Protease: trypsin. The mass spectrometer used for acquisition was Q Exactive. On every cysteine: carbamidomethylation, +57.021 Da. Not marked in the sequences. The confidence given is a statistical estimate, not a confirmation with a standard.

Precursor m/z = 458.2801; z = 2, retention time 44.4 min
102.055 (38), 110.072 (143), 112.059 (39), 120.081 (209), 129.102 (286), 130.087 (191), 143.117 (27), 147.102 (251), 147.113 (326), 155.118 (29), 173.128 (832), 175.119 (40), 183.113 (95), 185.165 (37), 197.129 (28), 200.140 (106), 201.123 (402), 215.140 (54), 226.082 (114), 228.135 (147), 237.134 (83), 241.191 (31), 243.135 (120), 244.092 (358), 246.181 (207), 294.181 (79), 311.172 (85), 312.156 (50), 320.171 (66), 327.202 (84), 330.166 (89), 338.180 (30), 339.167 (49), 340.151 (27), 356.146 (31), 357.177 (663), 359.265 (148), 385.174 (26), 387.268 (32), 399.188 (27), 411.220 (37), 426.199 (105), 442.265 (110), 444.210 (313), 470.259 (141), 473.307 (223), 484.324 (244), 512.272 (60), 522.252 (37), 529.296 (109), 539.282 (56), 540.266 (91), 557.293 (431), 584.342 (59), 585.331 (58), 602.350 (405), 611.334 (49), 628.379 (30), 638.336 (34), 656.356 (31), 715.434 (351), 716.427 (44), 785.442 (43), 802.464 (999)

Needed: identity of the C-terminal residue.
Lysine, written K.

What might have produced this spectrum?
ISIENLVK (0.99)

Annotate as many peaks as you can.
Imm-E at 102.055, y1-H2O at 129.102, y1-NH3 at 130.087, y1 at 147.113, a2 at 173.128, b2-H2O at 183.113, int. NL-CO at 200.140, b2 at 201.123, int. IE-CO at 215.140, int. EN-H2O at 226.082, int. NL at 228.135, int. IE at 243.135, int. EN at 244.092, y2 at 246.181, int. SIE-H2O at 312.156, int. NLV at 327.202, int. SIE at 330.166, int. IEN-H2O at 339.167, int. IEN at 357.177, y3 at 359.265, int. SIEN at 444.210, int. IENL at 470.259, y4 at 473.307, a5 at 529.296, b5-H2O at 539.282, b5-NH3 at 540.266, b5 at 557.293, y5-H2O at 584.342, y5 at 602.350, y6 at 715.434, y7-NH3 at 785.442, y7 at 802.464

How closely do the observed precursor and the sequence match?
Calc. m/z 458.2791, error +2.1 ppm.

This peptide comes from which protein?
Methyl-accepting chemotaxis protein (TPE_0855, S6A391, Treponema pedis), residues 681 to 688.

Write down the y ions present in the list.
y1, y2, y3, y4, y5, y6 and y7.

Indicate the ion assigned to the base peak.
Identity of m/z 802.464: y7 - the last 7 residues (SIENLVK), charge 1+.